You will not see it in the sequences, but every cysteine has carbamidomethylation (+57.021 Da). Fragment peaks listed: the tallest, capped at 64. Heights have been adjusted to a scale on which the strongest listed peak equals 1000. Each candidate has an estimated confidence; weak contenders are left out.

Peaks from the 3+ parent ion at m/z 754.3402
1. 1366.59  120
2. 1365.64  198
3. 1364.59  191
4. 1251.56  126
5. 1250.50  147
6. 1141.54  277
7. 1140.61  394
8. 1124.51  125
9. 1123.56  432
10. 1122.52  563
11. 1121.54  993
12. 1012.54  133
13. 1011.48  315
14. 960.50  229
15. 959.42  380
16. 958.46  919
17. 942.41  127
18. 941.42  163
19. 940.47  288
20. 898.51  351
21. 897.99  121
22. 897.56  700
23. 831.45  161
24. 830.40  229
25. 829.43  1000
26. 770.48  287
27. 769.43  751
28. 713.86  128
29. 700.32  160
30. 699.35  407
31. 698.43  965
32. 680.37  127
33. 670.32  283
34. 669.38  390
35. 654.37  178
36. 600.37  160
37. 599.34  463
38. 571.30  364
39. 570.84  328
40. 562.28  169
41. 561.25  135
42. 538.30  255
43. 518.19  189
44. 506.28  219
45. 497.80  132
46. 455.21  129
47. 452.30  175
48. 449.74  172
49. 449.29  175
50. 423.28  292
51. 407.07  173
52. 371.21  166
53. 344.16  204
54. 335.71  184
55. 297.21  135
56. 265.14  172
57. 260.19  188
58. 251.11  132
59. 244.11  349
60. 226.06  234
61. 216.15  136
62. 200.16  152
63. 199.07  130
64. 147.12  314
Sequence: SGVAHFVAQNEYECMDYIK - firm
PTMs: only the fixed ones | Chemical formula: C99H145N25O32S2 | Mass error: +2.6 ppm | Intensity explained: 71% | Bonds covered: 15 of 18 | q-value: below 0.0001 | From protein: Carboxyl transferase (Nmar_0272, A9A340) | Residues: 222-240 | Neutral mass: 2259.999 Da
Annotation: 829.43 [y6]; 1121.54 [y8]; 698.43 [b7]; 958.46 [y7]; 769.43 [b8]; 897.56 [b9]; 1122.52 [y8 13C]; 599.34 [b6]; 699.35 [b7 13C]; 1140.61 [b11]; 669.38 [y5]; 959.42 [y7 13C]; 244.11 [b3]; 570.84 [b11^2+]; 1011.48 [b10]; 147.12 [y1]; 423.28 [y3]; 940.47 [y7-H2O]; 770.48 [b8 13C]; 1141.54 [b11 13C]; 538.30 [y4]; 830.40 [y6 13C]; 506.28 [b10^2+]; 1365.64 [y10 13C]; 1364.59 [y10]; 260.19 [y2]; 452.30 [b5]; 449.29 [b9^2+]; 600.37 [b6 13C]; 1250.50 [y9]; 216.15 [a3]; 297.21 [b4-H2O]; 561.25 [y8^2+]; 1012.54 [b10 13C]; 680.37 [b7-H2O]; 1251.56 [y9 13C]

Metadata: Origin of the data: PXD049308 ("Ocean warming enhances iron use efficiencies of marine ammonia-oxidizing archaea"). The sample was sourced from Nitrosopumilus maritimus SCM1. Conditions of this sample: strain: SCM1; material: whole cells; medium: trace metal clean medium with 1 mM ammonia. Protein cleavage by trypsin. Mass spectrometer used: Orbitrap Fusion. Fragment m/z values are accurate only to about 0.5.